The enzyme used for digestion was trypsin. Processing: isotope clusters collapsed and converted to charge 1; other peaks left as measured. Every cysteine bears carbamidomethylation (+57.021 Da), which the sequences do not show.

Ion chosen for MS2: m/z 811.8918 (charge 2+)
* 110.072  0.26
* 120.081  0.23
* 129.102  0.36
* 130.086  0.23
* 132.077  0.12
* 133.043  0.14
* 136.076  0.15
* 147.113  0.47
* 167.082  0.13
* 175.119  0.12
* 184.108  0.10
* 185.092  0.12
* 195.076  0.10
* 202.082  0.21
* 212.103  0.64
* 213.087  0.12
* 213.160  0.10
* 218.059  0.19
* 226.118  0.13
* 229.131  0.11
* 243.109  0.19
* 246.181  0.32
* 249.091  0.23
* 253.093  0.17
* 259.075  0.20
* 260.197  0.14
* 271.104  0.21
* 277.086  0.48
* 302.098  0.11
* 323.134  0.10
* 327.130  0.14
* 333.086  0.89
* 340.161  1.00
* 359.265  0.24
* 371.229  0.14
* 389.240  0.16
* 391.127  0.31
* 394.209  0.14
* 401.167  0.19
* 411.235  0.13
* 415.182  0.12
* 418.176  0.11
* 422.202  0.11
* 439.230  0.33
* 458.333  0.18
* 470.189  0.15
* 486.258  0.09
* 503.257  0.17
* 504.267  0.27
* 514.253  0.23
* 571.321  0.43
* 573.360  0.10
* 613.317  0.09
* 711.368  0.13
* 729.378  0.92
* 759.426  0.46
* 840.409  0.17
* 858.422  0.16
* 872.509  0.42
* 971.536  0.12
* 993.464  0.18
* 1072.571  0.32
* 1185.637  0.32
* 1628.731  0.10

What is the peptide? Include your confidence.
M(ox)ENCTVLGEDVIVK 99%

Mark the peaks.
b(2) 277.086
y(1) 147.113
y(7) 759.426
y(8) 872.509
y(1)-H2O 129.102
y(2) 246.181
b(3) 391.127
y(3) 359.265
a(2) 249.091
y(1)-NH3 130.086
b(2)-H2O 259.075
int(GEDV) 401.167
y(4) 458.333
int(TVLG) 371.229
Imm-C(cam) 133.043
b(3)-CH4SO 327.130
int(LGED) 415.182
b(2)-CH4SO 213.087
int(GED) 302.098
y(5) 573.360

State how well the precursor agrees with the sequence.
Calculation gives m/z 811.8918, hence an error of -0.1 ppm.